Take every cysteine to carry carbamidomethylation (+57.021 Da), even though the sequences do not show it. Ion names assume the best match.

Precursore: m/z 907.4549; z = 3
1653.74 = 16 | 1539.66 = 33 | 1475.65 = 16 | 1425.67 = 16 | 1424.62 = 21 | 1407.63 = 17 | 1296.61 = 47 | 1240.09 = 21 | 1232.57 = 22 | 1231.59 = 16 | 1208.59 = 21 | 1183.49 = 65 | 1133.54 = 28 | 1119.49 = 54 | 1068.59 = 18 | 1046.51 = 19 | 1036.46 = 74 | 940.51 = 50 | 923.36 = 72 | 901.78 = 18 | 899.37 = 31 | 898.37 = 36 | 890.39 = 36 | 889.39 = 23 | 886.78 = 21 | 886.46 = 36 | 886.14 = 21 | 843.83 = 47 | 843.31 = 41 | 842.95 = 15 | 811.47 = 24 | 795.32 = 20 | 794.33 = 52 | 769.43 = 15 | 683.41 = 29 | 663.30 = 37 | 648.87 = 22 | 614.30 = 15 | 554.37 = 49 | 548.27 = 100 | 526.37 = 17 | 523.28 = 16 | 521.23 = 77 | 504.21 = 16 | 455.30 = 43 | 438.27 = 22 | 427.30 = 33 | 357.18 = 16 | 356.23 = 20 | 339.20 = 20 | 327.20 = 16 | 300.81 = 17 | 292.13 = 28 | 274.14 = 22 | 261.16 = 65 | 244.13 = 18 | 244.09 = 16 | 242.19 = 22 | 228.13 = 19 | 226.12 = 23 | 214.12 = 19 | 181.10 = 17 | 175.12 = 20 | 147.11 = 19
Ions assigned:
y5 548.27
y9 1036.46
y8 923.36
y2 261.16
y10 1183.49
y10-CH4SO 1119.49
y7 794.33
b8 940.51
b5 554.37
y22^2 1296.61
b4 455.30
y6 663.30
y13 1539.66
a4 427.30
b6 683.41
y19^2 1133.54
b7 811.47
b2 242.19
b11^2 648.87
y11-CH4SO 1232.57
b4-NH3 438.27
y12 1424.62
y21^2 1240.09
b3 356.23
b3-NH3 339.20
y1 147.11
int(NV) 214.12
int(LN) 228.13
prec-NH3^3 901.78
b9 1068.59
y2-NH3 244.13
y12-NH3 1407.63
a5 526.37
int(LNV) 327.20
int(VEQ) 357.18
int(DQ) 244.09
y21-NH3^2 1231.59
b13^2 769.43
b14^2 842.95
Sequence: KLNVVEQEKIDQLM[+15.9949]IEMDGTENK
Est. probability: 0.99
Chemical formula: C114H194N30O42S2; Theoretical neutral mass: 2719.3408 Da; Error: +0.7 ppm; Intensity explained: 66%; Backbone bonds with an ion: 19 of 22; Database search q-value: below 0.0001

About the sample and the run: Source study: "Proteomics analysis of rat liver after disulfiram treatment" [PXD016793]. Organism(s): Rattus norvegicus. The enzyme used for digestion was trypsin. Instrument: Q Exactive, HCD.